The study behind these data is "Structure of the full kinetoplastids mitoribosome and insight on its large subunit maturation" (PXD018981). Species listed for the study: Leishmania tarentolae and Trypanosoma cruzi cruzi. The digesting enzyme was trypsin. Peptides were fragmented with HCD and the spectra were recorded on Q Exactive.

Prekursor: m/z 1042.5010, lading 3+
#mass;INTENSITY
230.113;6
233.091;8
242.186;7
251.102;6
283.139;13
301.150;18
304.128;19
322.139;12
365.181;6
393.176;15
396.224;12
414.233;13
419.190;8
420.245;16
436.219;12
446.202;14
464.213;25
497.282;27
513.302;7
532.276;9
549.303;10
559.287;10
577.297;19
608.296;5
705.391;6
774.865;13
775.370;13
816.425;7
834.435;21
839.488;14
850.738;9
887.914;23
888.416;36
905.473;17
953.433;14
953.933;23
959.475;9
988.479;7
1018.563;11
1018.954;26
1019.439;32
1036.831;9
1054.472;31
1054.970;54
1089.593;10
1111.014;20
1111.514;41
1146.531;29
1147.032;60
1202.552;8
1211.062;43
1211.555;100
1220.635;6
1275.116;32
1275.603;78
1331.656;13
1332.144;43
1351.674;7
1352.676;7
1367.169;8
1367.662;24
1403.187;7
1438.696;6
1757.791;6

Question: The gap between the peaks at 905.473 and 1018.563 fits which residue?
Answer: Difference 113.090, in line with leucine or isoleucine (L/I) (residue mass 113.084).

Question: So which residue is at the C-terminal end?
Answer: R = arginine.

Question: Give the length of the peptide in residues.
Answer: It contains 28 residues.

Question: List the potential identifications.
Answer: YSAAALKEALAMMPEGFETC[Carbamidomethyl]DVSRPPQR
Probability: 99%

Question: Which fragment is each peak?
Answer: 230.11 int SAA; 233.09 b2-H2O; 242.19 int LK; 251.10 b2; 301.15 int SAAA; 304.13 b3-H2O; 322.14 b3; 365.18 a4; 393.18 b4; 420.25 y7++; 436.22 a5; 446.20 b5-H2O; 464.21 b5; 497.28 y4; 549.30 a6; 559.29 b6-H2O; 577.30 b6; 608.30 y10++; 705.39 b7; 774.87 y13++; 775.37 y13++ 13C; 816.43 b8-H2O; 834.44 b8; 839.49 y7; 887.91 y15++; 888.42 y15++ 13C; 905.47 b9; 953.43 y16++; 953.93 y16++ 13C; 1018.56 b10; 1018.95 y17++; 1036.83 precursor-NH3+++; 1054.47 y18++; 1054.97 y18++ 13C; 1089.59 b11; 1111.01 y19++; 1111.51 y19++ 13C; 1146.53 y20++; 1147.03 y20++ 13C; 1211.06 y21++; 1211.56 y21++ 13C; 1220.64 b12; 1351.67 b13; 1352.68 b13 13C; 1367.17 y24++; 1367.66 y24++ 13C; 1757.79 y15-NH3